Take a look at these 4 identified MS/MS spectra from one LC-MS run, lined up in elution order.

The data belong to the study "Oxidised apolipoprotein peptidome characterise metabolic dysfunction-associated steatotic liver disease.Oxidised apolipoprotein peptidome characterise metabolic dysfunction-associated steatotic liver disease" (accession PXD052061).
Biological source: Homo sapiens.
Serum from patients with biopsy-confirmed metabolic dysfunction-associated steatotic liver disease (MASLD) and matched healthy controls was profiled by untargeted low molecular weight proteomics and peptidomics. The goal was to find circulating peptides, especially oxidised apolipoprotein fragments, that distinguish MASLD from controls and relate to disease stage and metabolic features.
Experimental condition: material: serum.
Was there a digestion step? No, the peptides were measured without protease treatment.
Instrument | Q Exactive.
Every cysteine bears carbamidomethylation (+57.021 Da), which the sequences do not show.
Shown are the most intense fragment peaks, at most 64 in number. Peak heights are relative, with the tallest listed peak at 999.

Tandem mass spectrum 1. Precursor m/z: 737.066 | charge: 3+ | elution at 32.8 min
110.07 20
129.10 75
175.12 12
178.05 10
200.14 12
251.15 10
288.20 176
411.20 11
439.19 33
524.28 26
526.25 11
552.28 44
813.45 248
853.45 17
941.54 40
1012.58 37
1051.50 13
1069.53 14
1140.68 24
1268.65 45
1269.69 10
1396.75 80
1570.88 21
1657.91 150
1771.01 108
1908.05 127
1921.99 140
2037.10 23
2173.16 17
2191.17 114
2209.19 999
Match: ATEHLSTLSEKAKPALEDLR - 99%
Bonds covered: 12 of 19; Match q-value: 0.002; Neutral mass: 2208.176 Da; Order taken from the database: A1-T2, T7-L8, S9-E10, P14-D18
Ions assigned:
110.07 20 imm H
129.10 75 unassigned
175.12 12 y(1)
178.05 10 unassigned
200.14 12 int(KA)
251.15 10 int(HL)
288.20 176 y(2)
411.20 11 a(4)
439.19 33 b(4)
524.28 26 a(5)
526.25 11 b(10)-H2O++
552.28 44 b(5)
813.45 248 y(7)
853.45 17 b(8)
941.54 40 y(8)
1012.58 37 y(9)
1051.50 13 b(10)-H2O
1069.53 14 b(10)
1140.68 24 y(10)
1268.65 45 b(12)
1269.69 10 unassigned
1396.75 80 b(13)
1570.88 21 y(14)
1657.91 150 y(15)
1771.01 108 y(16)
1908.05 127 y(17)
1921.99 140 b(18)
2037.10 23 y(18)
2173.16 17 unassigned
2191.17 114 unassigned
2209.19 999 precursor

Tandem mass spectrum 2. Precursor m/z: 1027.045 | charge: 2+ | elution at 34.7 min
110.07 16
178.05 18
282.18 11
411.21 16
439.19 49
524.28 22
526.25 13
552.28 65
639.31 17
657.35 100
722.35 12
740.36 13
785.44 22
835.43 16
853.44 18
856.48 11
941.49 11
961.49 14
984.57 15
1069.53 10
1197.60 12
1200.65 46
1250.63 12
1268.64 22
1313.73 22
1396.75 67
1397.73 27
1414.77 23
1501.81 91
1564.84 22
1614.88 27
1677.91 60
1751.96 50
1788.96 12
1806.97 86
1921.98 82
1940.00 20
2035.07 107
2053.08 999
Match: ATEHLSTLSEKAKPALEDL - 99%
Bonds covered: 14 of 18; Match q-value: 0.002; Neutral mass: 2052.075 Da; Order taken from the database: A1-E3, S9-E10, P14-A15
Ions assigned:
110.07 16 imm H
178.05 18 unassigned
282.18 11 int(PAL)
411.21 16 unassigned
439.19 49 b(4)
524.28 22 a(5)
526.25 13 b(10)-H2O++
552.28 65 b(5)
639.31 17 b(6)
657.35 100 y(6)
722.35 12 b(7)-H2O
740.36 13 b(7)
785.44 22 y(7)
835.43 16 b(8)-H2O
853.44 18 b(8)
856.48 11 y(8)
941.49 11 unassigned
961.49 14 b(18)++
984.57 15 y(9)
1069.53 10 b(10)
1197.60 12 b(11)
1200.65 46 y(11)
1250.63 12 b(12)-H2O
1268.64 22 b(12)
1313.73 22 y(12)
1396.75 67 b(13)
1397.73 27 y(13)-NH3
1414.77 23 y(13)
1501.81 91 y(14)
1564.84 22 b(15)
1614.88 27 y(15)
1677.91 60 b(16)
1751.96 50 y(16)
1788.96 12 b(17)-H2O
1806.97 86 b(17)
1921.98 82 b(18)
1940.00 20 unassigned
2035.07 107 unassigned
2053.08 999 precursor

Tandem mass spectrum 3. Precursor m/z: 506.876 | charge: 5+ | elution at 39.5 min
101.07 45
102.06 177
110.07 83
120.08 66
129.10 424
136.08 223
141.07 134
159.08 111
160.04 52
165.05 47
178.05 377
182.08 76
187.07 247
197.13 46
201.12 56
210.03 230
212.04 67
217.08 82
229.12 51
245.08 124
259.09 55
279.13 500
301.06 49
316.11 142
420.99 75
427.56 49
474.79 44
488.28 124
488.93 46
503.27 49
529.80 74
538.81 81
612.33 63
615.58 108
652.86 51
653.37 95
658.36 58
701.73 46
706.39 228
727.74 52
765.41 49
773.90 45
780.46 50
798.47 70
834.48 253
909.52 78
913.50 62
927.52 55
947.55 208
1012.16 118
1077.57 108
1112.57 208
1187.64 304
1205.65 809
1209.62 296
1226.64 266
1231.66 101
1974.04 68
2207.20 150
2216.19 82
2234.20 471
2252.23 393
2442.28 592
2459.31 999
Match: ADELKAKIDQNVEELKGRLTPY - 99%
Bonds covered: 13 of 21; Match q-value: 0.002; Neutral mass: 2529.344 Da; Order taken from the database: L4-K5, A6-Q10, G17-T20
Ions assigned:
101.07 45 imm Q
102.06 177 imm E
110.07 83 unassigned
120.08 66 unassigned
129.10 424 unassigned
136.08 223 imm Y
141.07 134 unassigned
159.08 111 a(2)
160.04 52 unassigned
165.05 47 unassigned
178.05 377 unassigned
182.08 76 y(1)
187.07 247 b(2)
197.13 46 unassigned
201.12 56 int(ID-CO)
210.03 230 unassigned
212.04 67 unassigned
217.08 82 int(DE-CO)
229.12 51 int(ID)
245.08 124 int(DE)
259.09 55 int(EE)
279.13 500 y(2)
301.06 49 unassigned
316.11 142 b(3)
420.99 75 unassigned
427.56 49 unassigned
474.79 44 unassigned
488.28 124 unassigned
488.93 46 unassigned
503.27 49 precursor-H2O^5
529.80 74 y(9)-H2O++
538.81 81 y(9)++
612.33 63 unassigned
615.58 108 unassigned
652.86 51 y(11)++
653.37 95 unassigned
658.36 58 unassigned
701.73 46 unassigned
706.39 228 y(6)
727.74 52 unassigned
765.41 49 y(13)-NH3++
773.90 45 unassigned
780.46 50 unassigned
798.47 70 unassigned
834.48 253 y(7)
909.52 78 unassigned
913.50 62 unassigned
927.52 55 unassigned
947.55 208 y(8)
1012.16 118 unassigned
1077.57 108 unassigned
1112.57 208 b(10)
1187.64 304 y(10)-H2O
1205.65 809 y(10)
1209.62 296 b(11)-NH3
1226.64 266 b(11)
1231.66 101 unassigned
1974.04 68 y(17)
2207.20 150 unassigned
2216.19 82 unassigned
2234.20 471 b(20)-H2O
2252.23 393 b(20)
2442.28 592 y(21)-NH3
2459.31 999 y(21)

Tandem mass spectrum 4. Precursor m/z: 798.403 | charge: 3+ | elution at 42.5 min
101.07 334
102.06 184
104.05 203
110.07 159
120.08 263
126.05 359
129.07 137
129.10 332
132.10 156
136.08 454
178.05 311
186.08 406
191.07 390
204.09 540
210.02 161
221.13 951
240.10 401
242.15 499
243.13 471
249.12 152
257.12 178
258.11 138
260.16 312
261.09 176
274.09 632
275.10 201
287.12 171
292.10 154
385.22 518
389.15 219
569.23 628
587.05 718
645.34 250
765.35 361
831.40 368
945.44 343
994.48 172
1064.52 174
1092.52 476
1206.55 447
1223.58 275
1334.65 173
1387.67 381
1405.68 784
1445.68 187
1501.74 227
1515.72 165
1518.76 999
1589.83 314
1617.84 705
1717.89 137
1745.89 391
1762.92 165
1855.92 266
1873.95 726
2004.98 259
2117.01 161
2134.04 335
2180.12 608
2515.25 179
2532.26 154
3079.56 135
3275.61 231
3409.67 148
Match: RVEPYGENFNKALVQQMEQL - 99%
Bonds covered: 15 of 19; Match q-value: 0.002; Neutral mass: 2392.187 Da; Order taken from the database: R1-E3, P4-Y5, G6-E7
Ions assigned:
101.07 334 unassigned
102.06 184 imm E
104.05 203 imm M
110.07 159 unassigned
120.08 263 b(2)-NH3++
126.05 359 unassigned
129.07 137 unassigned
129.10 332 unassigned
132.10 156 y(1)
136.08 454 imm Y
178.05 311 unassigned
186.08 406 unassigned
191.07 390 unassigned
204.09 540 unassigned
210.02 161 unassigned
221.13 951 unassigned
240.10 401 int(EQ-H2O)
242.15 499 y(2)-H2O
243.13 471 y(2)-NH3
249.12 152 unassigned
257.12 178 int(QQ)
258.11 138 int(EQ)
260.16 312 y(2)
261.09 176 int(ME)
274.09 632 unassigned
275.10 201 unassigned
287.12 171 unassigned
292.10 154 unassigned
385.22 518 b(3)
389.15 219 int(QME)
569.23 628 unassigned
587.05 718 unassigned
645.34 250 b(5)
765.35 361 unassigned
831.40 368 b(7)
945.44 343 b(8)
994.48 172 b(17)-NH3++
1064.52 174 a(9)
1092.52 476 b(9)
1206.55 447 b(10)
1223.58 275 unassigned
1334.65 173 b(11)
1387.67 381 b(12)-H2O
1405.68 784 b(12)
1445.68 187 unassigned
1501.74 227 b(13)-NH3
1515.72 165 unassigned
1518.76 999 b(13)
1589.83 314 a(14)
1617.84 705 b(14)
1717.89 137 a(15)
1745.89 391 b(15)
1762.92 165 unassigned
1855.92 266 b(16)-H2O
1873.95 726 b(16)
2004.98 259 b(17)
2117.01 161 b(18)-NH3
2134.04 335 b(18)
2180.12 608 unassigned
2515.25 179 unassigned
2532.26 154 unassigned
3079.56 135 unassigned
3275.61 231 unassigned
3409.67 148 unassigned